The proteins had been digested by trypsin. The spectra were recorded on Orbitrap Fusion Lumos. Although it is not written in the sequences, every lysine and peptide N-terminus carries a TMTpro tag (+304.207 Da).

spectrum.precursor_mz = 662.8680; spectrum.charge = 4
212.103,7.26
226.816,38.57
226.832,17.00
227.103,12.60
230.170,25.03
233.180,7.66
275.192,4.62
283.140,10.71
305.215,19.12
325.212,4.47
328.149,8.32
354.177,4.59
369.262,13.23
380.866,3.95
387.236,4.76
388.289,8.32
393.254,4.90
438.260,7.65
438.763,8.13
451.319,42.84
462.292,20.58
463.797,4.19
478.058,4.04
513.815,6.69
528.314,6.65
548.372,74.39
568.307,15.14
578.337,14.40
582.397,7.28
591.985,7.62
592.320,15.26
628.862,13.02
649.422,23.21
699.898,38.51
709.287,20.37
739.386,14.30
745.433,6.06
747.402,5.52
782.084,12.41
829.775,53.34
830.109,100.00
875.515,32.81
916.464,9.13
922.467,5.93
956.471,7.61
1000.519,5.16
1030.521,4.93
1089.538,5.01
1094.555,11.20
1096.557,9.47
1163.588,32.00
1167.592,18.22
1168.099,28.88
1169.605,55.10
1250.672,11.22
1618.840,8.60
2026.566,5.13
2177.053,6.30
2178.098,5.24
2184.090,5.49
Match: no peptide assigned
Neutral mass: 2647.443 Da